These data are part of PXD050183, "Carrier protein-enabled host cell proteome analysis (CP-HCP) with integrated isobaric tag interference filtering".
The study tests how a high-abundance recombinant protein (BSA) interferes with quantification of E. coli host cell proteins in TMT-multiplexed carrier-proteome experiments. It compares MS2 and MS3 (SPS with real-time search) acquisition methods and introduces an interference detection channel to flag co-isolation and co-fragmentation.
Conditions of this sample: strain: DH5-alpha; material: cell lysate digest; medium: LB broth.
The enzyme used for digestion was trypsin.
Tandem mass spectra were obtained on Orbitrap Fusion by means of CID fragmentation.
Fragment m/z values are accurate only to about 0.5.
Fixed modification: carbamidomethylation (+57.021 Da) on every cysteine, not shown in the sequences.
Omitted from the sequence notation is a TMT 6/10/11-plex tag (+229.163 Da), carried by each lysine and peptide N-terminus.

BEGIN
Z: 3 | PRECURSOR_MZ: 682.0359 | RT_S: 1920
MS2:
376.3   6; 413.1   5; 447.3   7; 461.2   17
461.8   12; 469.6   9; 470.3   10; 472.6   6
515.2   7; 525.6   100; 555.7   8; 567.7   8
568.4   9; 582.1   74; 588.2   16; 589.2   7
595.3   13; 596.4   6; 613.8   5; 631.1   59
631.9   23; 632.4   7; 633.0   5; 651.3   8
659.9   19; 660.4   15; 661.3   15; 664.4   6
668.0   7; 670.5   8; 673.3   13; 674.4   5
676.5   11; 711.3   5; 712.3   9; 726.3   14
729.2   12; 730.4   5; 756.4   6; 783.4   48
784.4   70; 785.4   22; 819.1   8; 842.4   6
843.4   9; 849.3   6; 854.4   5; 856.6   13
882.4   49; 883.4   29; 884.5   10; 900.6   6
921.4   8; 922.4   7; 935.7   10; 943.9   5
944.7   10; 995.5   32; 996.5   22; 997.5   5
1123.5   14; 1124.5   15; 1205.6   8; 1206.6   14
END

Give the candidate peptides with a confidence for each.
#1 SGTLPVHQIVGMGEAYR, probability 0.99

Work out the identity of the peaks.
ion	m/z
y5	595.3
y6	726.3
y7	783.4
y8	882.4
y9	995.5
y10	1123.5
y13++	729.2
b4	588.2
b6	784.4
b7	921.4
b7++	461.2
b8++	525.6
b9++	582.1
b10++	631.9
b11++	659.9
b16++	935.7
a3	447.3
a6	756.4
b4 13C	589.2
y5 13C	596.4
y8 13C	883.4
y9 13C	996.5

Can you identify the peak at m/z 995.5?
Assignment for m/z 995.5: y9, i.e. the last 9 residues (IVGMGEAYR), charge 1+.

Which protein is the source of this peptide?
Cysteine desulfurase IscS (iscS, P0A6B9), residues 241 to 257.